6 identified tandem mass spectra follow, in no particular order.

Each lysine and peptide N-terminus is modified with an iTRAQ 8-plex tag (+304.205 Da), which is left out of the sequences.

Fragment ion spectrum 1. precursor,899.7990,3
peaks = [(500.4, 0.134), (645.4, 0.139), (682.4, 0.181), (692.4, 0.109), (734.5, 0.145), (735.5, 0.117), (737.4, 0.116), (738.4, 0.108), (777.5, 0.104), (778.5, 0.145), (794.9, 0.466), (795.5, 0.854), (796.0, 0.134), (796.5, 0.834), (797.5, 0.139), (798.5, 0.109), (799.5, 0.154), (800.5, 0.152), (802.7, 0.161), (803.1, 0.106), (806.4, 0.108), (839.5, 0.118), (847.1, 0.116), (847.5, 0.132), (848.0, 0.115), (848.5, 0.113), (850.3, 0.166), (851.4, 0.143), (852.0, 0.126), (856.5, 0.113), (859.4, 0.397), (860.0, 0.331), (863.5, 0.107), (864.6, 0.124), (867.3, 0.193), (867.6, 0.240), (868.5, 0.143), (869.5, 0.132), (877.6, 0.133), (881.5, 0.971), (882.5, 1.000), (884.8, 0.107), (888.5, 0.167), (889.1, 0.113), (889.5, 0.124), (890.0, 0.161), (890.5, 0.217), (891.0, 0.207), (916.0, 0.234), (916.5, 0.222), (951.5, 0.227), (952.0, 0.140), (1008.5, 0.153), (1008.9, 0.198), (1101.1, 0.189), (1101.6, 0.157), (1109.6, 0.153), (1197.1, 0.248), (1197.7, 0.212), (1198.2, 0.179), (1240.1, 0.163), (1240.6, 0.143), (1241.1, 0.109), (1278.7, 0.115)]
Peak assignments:
682.4,y4
867.6,y6
1109.6,y8
645.4,b8 2+
737.4,b10 2+
794.9,b11 2+
859.4,b12 2+
916.0,b13 2+
951.5,b14 2+
1008.5,b15 2+
778.5,y5-H2O
868.5,y6 isotope
Sequences that fit:
#1 QAQQERDELADEIANSSGK	90%
Mass error: -2.8 ppm
Backbone bonds with an ion: 7 of 18
Species: Rattus norvegicus

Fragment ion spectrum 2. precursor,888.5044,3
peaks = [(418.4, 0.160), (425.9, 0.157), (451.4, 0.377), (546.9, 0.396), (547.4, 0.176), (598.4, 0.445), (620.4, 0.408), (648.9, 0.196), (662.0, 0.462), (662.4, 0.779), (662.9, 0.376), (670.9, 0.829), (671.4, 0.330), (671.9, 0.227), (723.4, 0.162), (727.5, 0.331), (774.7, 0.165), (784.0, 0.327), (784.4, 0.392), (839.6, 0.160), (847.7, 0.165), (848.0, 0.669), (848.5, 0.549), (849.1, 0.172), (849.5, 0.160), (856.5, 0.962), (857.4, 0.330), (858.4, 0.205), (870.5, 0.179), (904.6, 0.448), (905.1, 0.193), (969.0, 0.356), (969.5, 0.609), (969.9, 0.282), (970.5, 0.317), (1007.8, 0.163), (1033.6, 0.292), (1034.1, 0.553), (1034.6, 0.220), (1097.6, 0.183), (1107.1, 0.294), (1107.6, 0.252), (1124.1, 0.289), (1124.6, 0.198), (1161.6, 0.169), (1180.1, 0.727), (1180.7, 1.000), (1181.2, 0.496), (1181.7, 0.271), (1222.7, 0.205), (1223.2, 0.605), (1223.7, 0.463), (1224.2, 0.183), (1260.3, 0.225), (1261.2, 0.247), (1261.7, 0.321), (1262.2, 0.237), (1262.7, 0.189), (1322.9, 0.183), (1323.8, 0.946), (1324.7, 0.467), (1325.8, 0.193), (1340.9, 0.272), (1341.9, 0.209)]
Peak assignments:
451.4,y1
598.4,y2
727.5,y3
856.5,y4
969.5,y5
1097.6,y6
1323.8,y8
662.4,y8 2+
1124.1,y13 2+
418.4,b1
425.9,b2 2+
546.9,b4 2+
620.4,b5 2+
1340.9,b6
670.9,b6 2+
784.4,b8 2+
848.0,b9 2+
904.6,b10 2+
969.0,b11 2+
1034.1,b12 2+
1107.1,b13 2+
1322.9,b6-H2O
857.4,y4 isotope
1324.7,y8 isotope
1341.9,b6 isotope
Sequences that fit:
#1 IKIEFTPEQIEEFK	99%
Mass error: -16.4 ppm
Backbone bonds with an ion: 11 of 13
Species: Rattus norvegicus

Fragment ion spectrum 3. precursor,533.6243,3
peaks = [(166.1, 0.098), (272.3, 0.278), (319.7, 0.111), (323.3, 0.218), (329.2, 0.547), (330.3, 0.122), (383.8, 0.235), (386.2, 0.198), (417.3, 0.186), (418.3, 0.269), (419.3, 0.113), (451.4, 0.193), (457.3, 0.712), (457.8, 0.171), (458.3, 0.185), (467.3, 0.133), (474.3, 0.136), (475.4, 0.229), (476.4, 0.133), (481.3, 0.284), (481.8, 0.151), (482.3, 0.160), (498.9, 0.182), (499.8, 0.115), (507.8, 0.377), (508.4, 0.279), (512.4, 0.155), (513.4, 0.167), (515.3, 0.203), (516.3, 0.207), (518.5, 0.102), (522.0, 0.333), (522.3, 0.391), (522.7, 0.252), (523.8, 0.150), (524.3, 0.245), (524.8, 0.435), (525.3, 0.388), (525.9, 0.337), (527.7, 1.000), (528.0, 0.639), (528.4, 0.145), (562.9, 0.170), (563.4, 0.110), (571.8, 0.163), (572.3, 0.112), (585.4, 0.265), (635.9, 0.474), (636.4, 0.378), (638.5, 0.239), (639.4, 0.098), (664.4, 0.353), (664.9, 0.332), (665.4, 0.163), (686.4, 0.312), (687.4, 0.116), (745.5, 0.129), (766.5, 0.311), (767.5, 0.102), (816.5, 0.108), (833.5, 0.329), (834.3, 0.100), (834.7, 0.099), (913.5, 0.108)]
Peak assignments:
272.3,y2
329.2,y3
457.3,y4
585.4,y5
686.4,y6
833.5,y7
417.3,y7 2+
481.3,y8 2+
418.3,b1
475.4,b2
638.5,b3
766.5,b4
913.5,b5
507.8,b6 2+
571.8,b7 2+
635.9,b8 2+
664.4,b9 2+
816.5,y7-NH3
498.9,b6-H2O 2+
562.9,y9 2+ or b7-H2O 2+
527.7,parent-H2O 3+
639.4,b3 isotope
687.4,y6 isotope
767.5,b4 isotope
834.3,y7 isotope
Sequences that fit:
#1 LGYQFTQQGPR	99%
Mass error: -0.5 ppm
Backbone bonds with an ion: 9 of 10
Species: Rattus norvegicus

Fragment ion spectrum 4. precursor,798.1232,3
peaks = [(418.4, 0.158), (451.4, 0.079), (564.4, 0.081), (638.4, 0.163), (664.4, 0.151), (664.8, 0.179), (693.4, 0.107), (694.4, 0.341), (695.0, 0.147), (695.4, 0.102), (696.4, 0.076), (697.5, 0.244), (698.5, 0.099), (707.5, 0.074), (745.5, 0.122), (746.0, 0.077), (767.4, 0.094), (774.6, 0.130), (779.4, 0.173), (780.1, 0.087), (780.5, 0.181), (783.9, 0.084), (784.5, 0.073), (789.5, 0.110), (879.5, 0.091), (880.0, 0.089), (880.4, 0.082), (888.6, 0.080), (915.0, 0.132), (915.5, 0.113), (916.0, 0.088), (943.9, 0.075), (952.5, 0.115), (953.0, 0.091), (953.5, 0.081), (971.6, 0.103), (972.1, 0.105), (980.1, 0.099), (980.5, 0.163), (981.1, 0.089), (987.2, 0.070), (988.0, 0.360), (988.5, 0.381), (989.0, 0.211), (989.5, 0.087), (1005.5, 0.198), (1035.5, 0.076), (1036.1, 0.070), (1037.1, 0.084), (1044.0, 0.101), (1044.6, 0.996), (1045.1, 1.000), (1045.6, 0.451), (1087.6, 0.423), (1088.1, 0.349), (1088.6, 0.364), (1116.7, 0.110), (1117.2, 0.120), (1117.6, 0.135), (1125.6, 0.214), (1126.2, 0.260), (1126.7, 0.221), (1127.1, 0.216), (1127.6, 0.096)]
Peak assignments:
451.4,y1
564.4,y2
1117.6,y8
694.4,y10 2+
888.6,y13 2+
952.5,y14 2+
988.0,y15 2+
418.4,b1
745.5,b4
1005.5,b6
638.4,b8 2+
780.1,b11 2+
915.0,b14 2+
971.6,b15 2+
879.5,b13 2+ or y13-H2O 2+
Sequences that fit:
#1 LAQQMENRPSVQAALK	99%
Mass error: -1.7 ppm
Backbone bonds with an ion: 9 of 15

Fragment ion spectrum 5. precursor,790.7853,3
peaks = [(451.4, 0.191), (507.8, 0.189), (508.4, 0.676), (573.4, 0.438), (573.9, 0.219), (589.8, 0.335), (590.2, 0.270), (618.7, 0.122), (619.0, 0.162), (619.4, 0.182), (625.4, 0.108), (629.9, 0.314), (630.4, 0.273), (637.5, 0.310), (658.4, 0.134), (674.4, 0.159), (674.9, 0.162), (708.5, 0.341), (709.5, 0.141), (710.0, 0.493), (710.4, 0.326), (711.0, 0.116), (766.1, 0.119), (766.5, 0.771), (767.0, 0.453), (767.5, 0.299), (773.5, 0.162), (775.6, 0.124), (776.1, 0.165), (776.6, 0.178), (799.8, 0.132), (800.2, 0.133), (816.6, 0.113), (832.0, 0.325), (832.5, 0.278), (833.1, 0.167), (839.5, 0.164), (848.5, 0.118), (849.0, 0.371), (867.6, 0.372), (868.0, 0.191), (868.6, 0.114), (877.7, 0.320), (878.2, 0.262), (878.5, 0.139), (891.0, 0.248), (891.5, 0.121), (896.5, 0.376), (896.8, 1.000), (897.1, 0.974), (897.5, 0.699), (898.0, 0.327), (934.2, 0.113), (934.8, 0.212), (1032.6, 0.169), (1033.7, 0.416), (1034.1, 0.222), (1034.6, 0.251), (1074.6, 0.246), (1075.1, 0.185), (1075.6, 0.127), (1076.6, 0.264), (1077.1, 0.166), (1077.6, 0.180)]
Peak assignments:
451.4,y1
508.4,y2
637.5,y3
708.5,y4
839.5,y5
618.7,y9 2+
776.1,y12 2+
674.4,b10 2+
710.0,b11 2+
766.5,b12 2+
832.0,b13 2+
867.6,b14 2+
619.4,y3-H2O
709.5,y4 isotope
Sequences that fit:
#1 LYPAAVDTIVAIMAEGK	90%
Mass error: -6.3 ppm
Backbone bonds with an ion: 9 of 16
Species: Rattus norvegicus

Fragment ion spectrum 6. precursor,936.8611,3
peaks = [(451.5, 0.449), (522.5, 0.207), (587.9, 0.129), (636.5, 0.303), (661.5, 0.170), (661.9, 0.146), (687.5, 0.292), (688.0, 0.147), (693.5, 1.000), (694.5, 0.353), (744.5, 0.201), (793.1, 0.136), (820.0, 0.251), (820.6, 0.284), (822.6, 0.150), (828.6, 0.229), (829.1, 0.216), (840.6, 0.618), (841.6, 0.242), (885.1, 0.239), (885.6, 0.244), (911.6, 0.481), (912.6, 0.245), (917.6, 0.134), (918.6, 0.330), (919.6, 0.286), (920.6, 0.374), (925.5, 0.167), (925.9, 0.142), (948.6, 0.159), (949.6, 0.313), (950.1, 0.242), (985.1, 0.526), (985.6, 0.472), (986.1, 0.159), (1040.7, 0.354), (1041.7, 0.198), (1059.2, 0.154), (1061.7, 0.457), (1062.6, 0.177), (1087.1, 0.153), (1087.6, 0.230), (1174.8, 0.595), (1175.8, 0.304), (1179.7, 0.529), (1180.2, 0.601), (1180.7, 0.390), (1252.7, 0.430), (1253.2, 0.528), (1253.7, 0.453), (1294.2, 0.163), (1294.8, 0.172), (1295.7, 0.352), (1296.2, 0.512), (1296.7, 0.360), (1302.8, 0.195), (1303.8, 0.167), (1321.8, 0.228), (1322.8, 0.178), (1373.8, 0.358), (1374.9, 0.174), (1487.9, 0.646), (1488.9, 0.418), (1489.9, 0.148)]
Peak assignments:
451.5,y1
522.5,y2
636.5,y3
693.5,y4
840.6,y5
911.6,y6
1040.7,y7
1321.8,y10
661.5,y10 2+
820.6,b5
948.6,b6
1061.7,b7
1174.8,b8
587.9,b8 2+
1302.8,b9
1373.8,b10
1487.9,b11
744.5,b11 2+
793.1,b12 2+
828.6,b13 2+
885.1,b14 2+
949.6,b15 2+
985.1,b16 2+
1087.1,b18 2+
1179.7,b20 2+
822.6,y5-H2O
687.5,b10 2+ or b4-H2O
694.5,y4 isotope
841.6,y5 isotope
912.6,y6 isotope
1041.7,y7 isotope
1062.6,b7 isotope
1175.8,b8 isotope
1303.8,b9 isotope
1322.8,y10 isotope
1374.9,b10 isotope
1488.9,b11 isotope
Sequences that fit:
#1 GTLEDQIIQANPALEAFGNAK	99%
Mass error: +12.0 ppm
Backbone bonds with an ion: 16 of 20

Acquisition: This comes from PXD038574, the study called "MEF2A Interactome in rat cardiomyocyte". The material is from Rattus norvegicus. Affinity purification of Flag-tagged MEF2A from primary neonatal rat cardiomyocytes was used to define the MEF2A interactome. Sample details: strain: Sprague Dawley; material: primary neonatal cardiomyocytes; treatment: anti-Flag immunoprecipitation; medium: DMEM/F12 with 10% fetal bovine serum; mixed conditions: 3 Flag-MEF2A transfected and 3 non-transfected control IPs. The peptides come from proteins digested with trypsin. Tandem mass spectra were obtained on Orbitrap Fusion by means of CID fragmentation. Fragment m/z values are accurate only to about 0.5.